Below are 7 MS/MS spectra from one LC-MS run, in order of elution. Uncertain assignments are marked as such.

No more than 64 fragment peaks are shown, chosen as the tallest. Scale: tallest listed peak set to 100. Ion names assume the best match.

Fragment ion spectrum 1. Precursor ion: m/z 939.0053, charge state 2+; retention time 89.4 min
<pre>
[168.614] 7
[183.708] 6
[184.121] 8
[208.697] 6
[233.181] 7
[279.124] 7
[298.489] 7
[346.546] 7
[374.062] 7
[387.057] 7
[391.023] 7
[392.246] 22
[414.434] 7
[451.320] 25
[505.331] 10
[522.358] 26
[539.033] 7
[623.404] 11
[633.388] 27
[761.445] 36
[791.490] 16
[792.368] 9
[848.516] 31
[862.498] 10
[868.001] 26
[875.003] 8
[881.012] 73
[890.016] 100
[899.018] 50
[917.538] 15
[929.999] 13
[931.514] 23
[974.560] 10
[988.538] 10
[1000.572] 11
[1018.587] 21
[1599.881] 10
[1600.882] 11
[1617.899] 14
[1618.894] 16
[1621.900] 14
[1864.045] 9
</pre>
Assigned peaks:
451.32: y1
522.36: y2
623.40: y3
791.49: y5
848.52: y6
392.25: b1
505.33: b2
633.39: b3
761.45: b4
862.50: b5
917.54: y7-H3PO4
1018.59: y8-H3PO4
931.51: b6-H3PO4
988.54: b7-H3PO4
890.02: prec-H3PO4 2+
930.00: prec-H2O 2+
Peptide call: [TMTpro]-SLQQTS[Phospho]GPATAK[TMTpro]
Confidence in the match: 99%
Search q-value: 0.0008

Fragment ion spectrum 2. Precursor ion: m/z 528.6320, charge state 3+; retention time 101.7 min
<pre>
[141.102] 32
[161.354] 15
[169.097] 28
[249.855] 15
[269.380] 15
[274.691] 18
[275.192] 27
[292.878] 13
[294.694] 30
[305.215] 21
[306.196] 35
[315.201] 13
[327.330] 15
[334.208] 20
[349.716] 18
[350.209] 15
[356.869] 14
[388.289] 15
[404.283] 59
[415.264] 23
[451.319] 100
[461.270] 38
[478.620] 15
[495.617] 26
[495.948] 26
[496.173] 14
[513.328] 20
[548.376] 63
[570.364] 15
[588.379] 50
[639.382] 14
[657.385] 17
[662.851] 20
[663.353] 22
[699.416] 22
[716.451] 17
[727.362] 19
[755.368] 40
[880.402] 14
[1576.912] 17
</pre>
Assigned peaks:
451.32: y1
588.38: y2
294.69: y2 2+
716.45: y3
415.26: y4 2+
513.33: y6 2+
755.37: b4
699.42: y3-NH3
350.21: y3-NH3 2+
461.27: b2-H3PO4
657.39: b4-H3PO4
305.22: intact tag
Peptide call: [TMTpro]-SS[Phospho]PVLQHK[TMTpro]
Confidence in the match: 85%
Other possibilities: [TMTpro]-S[Phospho]SPVLQHK[TMTpro] (15%)

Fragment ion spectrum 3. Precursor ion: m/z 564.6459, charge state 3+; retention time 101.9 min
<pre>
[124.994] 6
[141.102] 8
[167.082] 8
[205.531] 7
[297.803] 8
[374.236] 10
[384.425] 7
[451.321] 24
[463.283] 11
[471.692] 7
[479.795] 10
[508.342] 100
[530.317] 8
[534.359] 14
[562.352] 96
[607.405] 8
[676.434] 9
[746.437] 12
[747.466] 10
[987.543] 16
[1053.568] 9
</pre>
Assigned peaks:
451.32: y1
508.34: y2
607.41: y3
463.28: b2
562.35: b3
746.44: b5
676.43: y4-H3PO4
747.47: y5-H3PO4
374.24: y5-H3PO4 2+
987.54: b8-H3PO4
534.36: a3
Peptide call: [TMTpro]-TGVPSTAS[Phospho]VGK[TMTpro]
Confidence in the match: 98%

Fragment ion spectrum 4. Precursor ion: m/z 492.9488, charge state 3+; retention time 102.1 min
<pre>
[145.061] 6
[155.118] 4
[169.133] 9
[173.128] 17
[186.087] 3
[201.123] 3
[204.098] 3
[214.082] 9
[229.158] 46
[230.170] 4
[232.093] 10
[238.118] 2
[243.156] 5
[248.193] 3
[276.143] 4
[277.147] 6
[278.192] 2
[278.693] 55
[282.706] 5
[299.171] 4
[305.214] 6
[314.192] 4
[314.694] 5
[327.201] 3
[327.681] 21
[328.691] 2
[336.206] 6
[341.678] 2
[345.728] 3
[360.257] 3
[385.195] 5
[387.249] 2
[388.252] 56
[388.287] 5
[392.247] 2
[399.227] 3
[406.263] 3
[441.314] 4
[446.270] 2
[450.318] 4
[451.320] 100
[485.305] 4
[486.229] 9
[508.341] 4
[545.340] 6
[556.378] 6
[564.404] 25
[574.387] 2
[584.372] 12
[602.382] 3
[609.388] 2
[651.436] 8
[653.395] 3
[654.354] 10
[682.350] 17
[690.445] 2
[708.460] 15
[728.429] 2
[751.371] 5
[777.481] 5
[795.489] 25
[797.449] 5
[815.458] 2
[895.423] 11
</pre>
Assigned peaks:
451.32: y1
564.40: y2
282.71: y2 2+
651.44: y3
708.46: y4
795.49: y5
486.23: b1
682.35: b3
690.45: y4-H2O
345.73: y4-H2O 2+
777.48: y5-H2O
485.31: b2-H3PO4
584.37: b3-H3PO4
751.37: b4-H2O
728.43: b5-H3PO4
815.46: b6-H3PO4
895.42: b6-H2O
654.35: a3
145.06: int(SG)
173.13: int(SL-CO)
201.12: int(SL)
214.08: int(SGS-H2O)
232.09: int(SGS)
305.21: intact tag
Peptide call: [TMTpro]-T[Phospho]PVSGSLK[TMTpro]
Confidence in the match: 99%
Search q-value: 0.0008

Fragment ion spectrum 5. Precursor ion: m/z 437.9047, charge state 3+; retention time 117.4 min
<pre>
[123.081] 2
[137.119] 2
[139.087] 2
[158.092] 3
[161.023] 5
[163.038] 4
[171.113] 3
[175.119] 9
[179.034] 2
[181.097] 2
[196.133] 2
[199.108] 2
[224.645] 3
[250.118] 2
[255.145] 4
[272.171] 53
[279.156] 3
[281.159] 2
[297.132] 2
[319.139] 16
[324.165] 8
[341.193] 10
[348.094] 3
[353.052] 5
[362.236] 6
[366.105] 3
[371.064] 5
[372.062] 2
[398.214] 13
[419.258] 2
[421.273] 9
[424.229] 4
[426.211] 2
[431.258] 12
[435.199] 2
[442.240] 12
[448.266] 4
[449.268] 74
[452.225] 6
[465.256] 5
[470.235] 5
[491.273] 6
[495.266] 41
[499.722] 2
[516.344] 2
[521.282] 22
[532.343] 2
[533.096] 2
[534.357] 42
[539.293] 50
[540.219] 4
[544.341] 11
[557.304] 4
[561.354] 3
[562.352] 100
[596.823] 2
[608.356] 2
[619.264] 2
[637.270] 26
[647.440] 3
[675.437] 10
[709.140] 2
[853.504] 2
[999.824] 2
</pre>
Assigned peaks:
175.12: y1
272.17: y2
540.22: y4
637.27: y5
319.14: y5 2+
362.24: b1
449.27: b2
562.35: b3
675.44: b4
158.09: y1-NH3
255.15: y2-NH3
341.19: y3-H3PO4
442.24: y4-H3PO4
539.29: y5-H3PO4
619.26: y5-H2O
431.26: b2-H2O
544.34: b3-H2O
421.27: a2
534.36: a3
647.44: a4
171.11: int(PT-CO)
181.10: int(PT-H2O)
199.11: int(PT)
348.09: int(PTS[Phospho]-H2O)
366.11: int(PTS[Phospho])
Peptide call: [TMTpro]-GSLLPTS[Phospho]PR
Confidence in the match: 95%

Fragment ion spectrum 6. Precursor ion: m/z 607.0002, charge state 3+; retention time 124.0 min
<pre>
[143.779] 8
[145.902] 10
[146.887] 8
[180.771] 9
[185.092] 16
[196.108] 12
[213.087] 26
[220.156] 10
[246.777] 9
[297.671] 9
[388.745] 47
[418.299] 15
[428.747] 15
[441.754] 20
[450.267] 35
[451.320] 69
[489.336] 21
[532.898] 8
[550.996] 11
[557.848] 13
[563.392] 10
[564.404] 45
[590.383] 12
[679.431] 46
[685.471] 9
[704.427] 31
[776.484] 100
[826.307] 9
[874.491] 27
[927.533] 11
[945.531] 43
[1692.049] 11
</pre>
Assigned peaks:
451.32: y1
564.40: y2
679.43: y3
776.48: y4
388.75: y4 2+
418.30: b1
489.34: b2
590.38: b3
704.43: b4
874.49: b6-H3PO4
945.53: b7-H3PO4
185.09: int(PD-CO)
213.09: int(PD)
Peptide call: [TMTpro]-LATNTS[Phospho]APDLK[TMTpro]
Confidence in the match: 65%
Other possibilities: [TMTpro]-LATNT[Phospho]SAPDLK[TMTpro] (35%)

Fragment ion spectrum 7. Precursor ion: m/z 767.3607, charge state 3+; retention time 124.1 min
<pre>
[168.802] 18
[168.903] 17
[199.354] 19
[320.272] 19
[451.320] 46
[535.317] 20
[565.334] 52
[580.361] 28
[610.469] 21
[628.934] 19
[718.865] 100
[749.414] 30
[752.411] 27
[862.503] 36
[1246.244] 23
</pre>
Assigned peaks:
451.32: y1
580.36: y2
752.41: y4
565.33: b2
749.41: b4
862.50: b5
Peptide call: [TMTpro]-M[Oxidation]LPSLQES[Phospho]M[Oxidation]DGDEK[TMTpro]
Confidence in the match: 90%
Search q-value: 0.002

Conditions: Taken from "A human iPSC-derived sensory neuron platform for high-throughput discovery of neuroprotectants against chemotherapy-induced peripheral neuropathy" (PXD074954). In terms of species, the sample is from Homo sapiens. The study builds a human iPSC-derived sensory neuron model of paclitaxel-induced axon degeneration and screens kinase inhibitors for neuroprotection, identifying STE20 kinases (MAP4K4, MINK1, TNIK) as targets. This dataset holds the 24 high-pH reversed-phase fractions of one TMTpro 18plex phosphoproteome multiplex, in which the compared conditions are mixed within each run. Experimental condition: run type: fraction series; extract: Fe-NTA phosphopeptide enrichment; fraction: 1. Proteins were proteolysed with trypsin. Instrument and fragmentation method: Orbitrap Ascend, HCD.